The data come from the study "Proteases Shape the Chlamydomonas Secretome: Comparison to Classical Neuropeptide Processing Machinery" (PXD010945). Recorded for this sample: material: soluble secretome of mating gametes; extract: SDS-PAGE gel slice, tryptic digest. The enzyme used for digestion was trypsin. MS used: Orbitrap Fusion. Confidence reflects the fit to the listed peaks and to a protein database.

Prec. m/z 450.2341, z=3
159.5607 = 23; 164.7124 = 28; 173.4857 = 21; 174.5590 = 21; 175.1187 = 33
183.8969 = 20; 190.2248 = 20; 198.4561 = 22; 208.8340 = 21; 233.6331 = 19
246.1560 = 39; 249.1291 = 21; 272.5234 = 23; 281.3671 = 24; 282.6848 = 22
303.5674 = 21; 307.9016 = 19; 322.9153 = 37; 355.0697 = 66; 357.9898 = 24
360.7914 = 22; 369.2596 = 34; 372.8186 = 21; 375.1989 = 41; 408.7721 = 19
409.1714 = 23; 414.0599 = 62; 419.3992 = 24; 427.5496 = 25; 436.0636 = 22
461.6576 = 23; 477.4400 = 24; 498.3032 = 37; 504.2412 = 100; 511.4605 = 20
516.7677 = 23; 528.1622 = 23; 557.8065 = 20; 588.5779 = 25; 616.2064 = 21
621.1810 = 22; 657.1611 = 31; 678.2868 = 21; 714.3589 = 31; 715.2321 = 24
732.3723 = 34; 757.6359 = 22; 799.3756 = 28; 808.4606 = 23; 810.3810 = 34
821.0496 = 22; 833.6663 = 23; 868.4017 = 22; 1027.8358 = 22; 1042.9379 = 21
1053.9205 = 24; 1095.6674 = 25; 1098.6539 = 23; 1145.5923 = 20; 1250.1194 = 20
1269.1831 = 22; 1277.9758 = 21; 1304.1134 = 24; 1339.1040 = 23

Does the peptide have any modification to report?
Yep: oxidation on M5.

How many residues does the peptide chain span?
11 residues.

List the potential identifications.
RVLEM(+15.99)SLEEAR
Conf.: confident

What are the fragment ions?
y1+ +R (175.1187), y2+ +A (246.1560), y3+ +E (375.1989), y4+ +E (504.2412), b3+ +RVL (369.2596), b4+ +E (498.3032), b6+ +M(+15.99)S (732.3723), b6-H2O+ (714.3589)

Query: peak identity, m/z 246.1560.
m/z 246.1560 is assigned as y2+, that is, the last 2 residues (AR), charge 1+.